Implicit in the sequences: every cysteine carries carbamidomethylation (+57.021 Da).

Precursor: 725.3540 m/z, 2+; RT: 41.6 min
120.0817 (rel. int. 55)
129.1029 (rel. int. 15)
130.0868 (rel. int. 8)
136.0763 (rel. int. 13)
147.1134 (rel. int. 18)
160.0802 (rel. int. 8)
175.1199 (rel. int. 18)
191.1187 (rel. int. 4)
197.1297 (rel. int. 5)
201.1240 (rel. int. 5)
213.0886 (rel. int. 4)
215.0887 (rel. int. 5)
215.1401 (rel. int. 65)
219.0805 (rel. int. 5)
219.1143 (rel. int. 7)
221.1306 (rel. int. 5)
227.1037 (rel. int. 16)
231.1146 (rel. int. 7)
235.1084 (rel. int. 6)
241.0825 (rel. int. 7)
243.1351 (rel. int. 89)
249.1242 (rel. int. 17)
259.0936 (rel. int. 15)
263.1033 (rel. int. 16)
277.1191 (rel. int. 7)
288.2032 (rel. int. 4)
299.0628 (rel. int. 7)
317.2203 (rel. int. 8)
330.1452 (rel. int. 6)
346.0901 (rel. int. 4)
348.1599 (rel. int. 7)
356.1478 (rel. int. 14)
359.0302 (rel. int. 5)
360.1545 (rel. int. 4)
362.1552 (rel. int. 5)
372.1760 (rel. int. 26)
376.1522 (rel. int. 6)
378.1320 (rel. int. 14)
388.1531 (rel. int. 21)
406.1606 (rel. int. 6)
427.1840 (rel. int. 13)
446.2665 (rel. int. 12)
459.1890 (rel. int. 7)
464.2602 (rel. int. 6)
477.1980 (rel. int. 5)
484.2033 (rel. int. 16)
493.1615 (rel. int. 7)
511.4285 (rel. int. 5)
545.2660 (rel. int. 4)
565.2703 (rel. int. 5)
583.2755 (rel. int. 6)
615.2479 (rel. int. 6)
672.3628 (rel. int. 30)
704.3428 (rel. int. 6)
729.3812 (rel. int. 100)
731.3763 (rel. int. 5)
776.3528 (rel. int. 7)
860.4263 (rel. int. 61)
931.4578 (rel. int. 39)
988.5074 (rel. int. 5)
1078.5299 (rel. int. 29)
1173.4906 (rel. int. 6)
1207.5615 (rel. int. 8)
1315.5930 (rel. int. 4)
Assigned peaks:
147.1134  y1
317.2203  y3
446.2665  y4
672.3628  y6
729.3812  y7
860.4263  y8
931.4578  y9
1078.5299  y10
1207.5615  y11
243.1351  b2
372.1760  b3
129.1029  y1-H2O
130.0868  y1-NH3
215.1401  a2
191.1187  int. FA-CO
219.1143  int. FA
227.1037  int. PE
241.0825  int. EE-H2O
249.1242  int. EF-CO
259.0936  int. EE
277.1191  int. EF
330.1452  int. EFA-H2O
348.1599  int. EFA
356.1478  int. PEE
388.1531  int. EEF-H2O
406.1606  int. EEF
427.1840  int. PEEA
477.1980  int. EEFA
120.0817  imm F
Suggested sequence: IEEFAMGPEEAVK
Probability correct: 99%
Modified residues: none | Calculated monoisotopic mass: 1448.6857 Da | Mass error: +5.3 ppm | Explained intensity: 75% | Bonds covered: 9 of 12 | Protein match: Armadillo repeat-containing protein 6 (ARMC6, Q6NXE6) | Species: Homo sapiens | Neutral mass: 1448.693 Da | Order not shown by the fragments: I1-E2, P8-E9, A11-V12

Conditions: The sample under study is from Homo sapiens. Note that fragmentation was by HCD.